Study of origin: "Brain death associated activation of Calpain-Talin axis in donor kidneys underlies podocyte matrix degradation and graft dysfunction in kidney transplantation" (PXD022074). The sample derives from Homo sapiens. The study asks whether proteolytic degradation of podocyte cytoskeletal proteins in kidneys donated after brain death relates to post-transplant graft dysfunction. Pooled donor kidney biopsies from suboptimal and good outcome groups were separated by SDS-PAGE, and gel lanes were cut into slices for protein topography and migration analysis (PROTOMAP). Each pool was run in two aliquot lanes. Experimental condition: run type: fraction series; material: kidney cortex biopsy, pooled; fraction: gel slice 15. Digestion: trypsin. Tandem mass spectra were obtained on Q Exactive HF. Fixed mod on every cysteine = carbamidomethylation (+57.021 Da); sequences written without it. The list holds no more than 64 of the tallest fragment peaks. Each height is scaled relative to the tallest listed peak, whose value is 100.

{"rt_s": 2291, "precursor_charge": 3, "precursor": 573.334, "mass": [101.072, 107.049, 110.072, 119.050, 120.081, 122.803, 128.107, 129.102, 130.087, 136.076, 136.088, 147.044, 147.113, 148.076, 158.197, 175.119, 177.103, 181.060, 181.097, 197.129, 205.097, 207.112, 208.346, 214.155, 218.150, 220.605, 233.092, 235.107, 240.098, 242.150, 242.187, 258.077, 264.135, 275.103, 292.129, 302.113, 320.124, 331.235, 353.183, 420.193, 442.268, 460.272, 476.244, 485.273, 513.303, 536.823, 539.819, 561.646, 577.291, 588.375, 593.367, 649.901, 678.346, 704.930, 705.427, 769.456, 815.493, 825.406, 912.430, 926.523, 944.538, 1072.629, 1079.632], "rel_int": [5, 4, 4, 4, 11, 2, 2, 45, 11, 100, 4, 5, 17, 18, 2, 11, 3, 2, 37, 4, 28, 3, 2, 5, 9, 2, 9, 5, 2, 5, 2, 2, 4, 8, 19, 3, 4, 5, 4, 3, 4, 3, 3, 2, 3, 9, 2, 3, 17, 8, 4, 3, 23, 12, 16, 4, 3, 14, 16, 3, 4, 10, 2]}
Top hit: YQQLIKENLKEIAK
Match confidence: firm
PTMs: none
Formula: C78H132N20O23
Calculated mass: 1716.9774 Da
Explained intensity: 56%
Cleavages seen: 11 of 13
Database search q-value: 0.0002
Organism: Homo sapiens
Observed mass: 1716.980 Da
Order not shown by the fragments: Y1-Q2, N8-L9
Ion assignments: 136.076 = Y immonium | 129.102 = y1-H2O | 292.129 = b2 | 147.113 = y1 | 705.427 = y12-NH3²⁺ | 704.930 = y12-H2O²⁺ | 130.087 = y1-NH3 | 1072.629 = y9 | 536.823 = y9²⁺ | 218.150 = y2 | 275.103 = b2-NH3 | 588.375 = y5 | 214.155 = internal QL-CO | 242.150 = internal QL | 101.072 = Q immonium | 331.235 = y3 | 944.538 = y8 | 442.268 = y4-H2O | 769.456 = y13-NH3²⁺ | 593.367 = y10²⁺ | 264.135 = a2 | 460.272 = y4 | 649.901 = y11²⁺ | 926.523 = y8-H2O | 420.193 = b3 | 815.493 = y7 | 242.187 = internal IK | 485.273 = internal IKEN